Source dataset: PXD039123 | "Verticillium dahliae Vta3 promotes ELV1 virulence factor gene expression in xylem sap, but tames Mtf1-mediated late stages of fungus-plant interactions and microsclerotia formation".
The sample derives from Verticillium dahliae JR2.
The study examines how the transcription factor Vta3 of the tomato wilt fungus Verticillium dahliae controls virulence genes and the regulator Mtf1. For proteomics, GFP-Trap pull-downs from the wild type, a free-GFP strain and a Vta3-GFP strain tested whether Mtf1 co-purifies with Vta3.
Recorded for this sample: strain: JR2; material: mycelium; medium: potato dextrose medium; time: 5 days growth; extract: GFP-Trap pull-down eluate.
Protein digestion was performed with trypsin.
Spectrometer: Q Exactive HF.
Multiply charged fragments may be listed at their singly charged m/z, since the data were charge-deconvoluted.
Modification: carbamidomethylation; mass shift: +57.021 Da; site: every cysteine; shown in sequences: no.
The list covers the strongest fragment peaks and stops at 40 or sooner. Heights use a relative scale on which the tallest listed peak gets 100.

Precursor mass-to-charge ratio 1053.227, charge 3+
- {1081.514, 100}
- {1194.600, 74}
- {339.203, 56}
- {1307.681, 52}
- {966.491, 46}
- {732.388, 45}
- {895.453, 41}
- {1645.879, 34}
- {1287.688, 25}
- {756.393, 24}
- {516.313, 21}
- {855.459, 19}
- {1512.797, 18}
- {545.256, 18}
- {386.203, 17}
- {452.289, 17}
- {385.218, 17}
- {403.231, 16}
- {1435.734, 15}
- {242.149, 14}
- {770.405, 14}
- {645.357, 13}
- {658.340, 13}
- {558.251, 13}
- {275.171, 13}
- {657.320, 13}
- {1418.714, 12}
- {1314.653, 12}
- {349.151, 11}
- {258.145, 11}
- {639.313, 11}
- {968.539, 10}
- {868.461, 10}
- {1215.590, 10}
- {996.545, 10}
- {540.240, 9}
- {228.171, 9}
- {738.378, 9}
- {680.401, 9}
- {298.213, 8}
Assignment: VVVGGGTDAVIKSEAEPLQLIDAYSELQQK [confident, 99%]
Modified residues: none; Intensity explained: 80%; Bond coverage: 16 of 29; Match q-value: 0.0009; Observed mass: 3156.659 Da; Specificity: one end was not made by the enzyme
Explained peaks:
1081.514 y_9
1194.600 y_10
339.203 internal-PLQ
1307.681 y_11
966.491 y_8
732.388 y_6
895.453 y_7
1645.879 y_14
756.393 b_9
516.313 y_4
855.459 b_10
1512.797 b_16
386.203 y_3-NH3
452.289 internal-PLQL
385.218 y_3-H2O
403.231 y_3
1435.734 y_12
242.149 internal-LQ
645.357 y_5
275.171 y_2
1418.714 y_12-NH3
258.145 y_2-NH3
968.539 b_11
738.378 b_9-H2O
680.401 internal-PLQLID
298.213 b_3